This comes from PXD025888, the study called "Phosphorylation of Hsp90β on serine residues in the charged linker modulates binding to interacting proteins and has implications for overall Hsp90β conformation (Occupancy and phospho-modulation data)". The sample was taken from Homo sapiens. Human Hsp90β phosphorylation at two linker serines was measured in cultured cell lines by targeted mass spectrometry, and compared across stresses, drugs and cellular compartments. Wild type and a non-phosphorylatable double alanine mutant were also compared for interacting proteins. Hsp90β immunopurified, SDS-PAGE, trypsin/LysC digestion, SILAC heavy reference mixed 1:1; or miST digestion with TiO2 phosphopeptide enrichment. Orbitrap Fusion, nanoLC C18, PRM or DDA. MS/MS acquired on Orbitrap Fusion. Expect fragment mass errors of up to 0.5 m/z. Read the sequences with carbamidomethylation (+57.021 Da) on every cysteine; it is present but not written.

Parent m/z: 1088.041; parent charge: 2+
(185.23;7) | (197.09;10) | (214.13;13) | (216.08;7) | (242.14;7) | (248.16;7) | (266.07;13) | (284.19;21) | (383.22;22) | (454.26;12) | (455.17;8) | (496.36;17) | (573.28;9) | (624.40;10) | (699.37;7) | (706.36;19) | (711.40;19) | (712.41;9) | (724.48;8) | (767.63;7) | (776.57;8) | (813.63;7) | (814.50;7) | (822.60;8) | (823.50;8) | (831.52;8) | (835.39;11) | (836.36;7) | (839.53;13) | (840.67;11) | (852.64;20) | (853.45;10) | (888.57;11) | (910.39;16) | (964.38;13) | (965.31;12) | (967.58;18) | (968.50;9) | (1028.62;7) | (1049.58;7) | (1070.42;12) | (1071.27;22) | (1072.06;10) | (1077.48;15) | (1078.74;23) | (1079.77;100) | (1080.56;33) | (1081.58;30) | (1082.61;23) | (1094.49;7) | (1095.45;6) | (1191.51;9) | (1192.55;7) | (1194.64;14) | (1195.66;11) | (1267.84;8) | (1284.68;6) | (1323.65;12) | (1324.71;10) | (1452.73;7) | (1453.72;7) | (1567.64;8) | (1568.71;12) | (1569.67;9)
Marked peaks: y2 +EK(+8.01) = 284.19 | y3 +V = 383.22 | y4 +L = 496.36 | y5 +Q = 624.40 | y6 +S = 711.40 | y7 +Q = 839.53 | y8 +Q = 967.58 | y9 +N = 1081.58 | y10 +I = 1194.64 | y11 +E = 1323.65 | y12 +E = 1452.73 | y13 +D = 1567.64 | y14++ +K(+8.01) = 852.64 | b2 +QL = 242.14 | b9 = 1094.49 | b13++ = 776.57 | b4-H2O = 454.26 | b6-NH3 = 706.36 | b7-NH3 = 835.39 | b8-NH3 = 964.38 | b9-NH3 = 1077.48 | b10-NH3 = 1191.51 | a2 = 214.13 | y6 isotope = 712.41 | b7-NH3 isotope = 836.36 | y8 isotope = 968.50 | y9 isotope = 1082.61 | b10-NH3 isotope = 1192.55 | y10 isotope = 1195.66 | y11 isotope = 1324.71 | y12 isotope = 1453.72
Proposed sequence: QLDDK(+8.01)DEEINQQSQLVEK(+8.01) (confidence 0.99)
Chemical formula: C77[13C]12H147N21[15N]4O37
Theoretical neutral mass: 2174.0674 Da
Matched intensity: 48%
Cleavages seen: 14 of 17
Source protein: Kinesin-1 heavy chain (KIF5B, P33176)
Protein positions: 431-448
Species: Homo sapiens
Observed mass: 2174.067 Da
Order not fixed by the main ion series: Q1-L2, E17-K18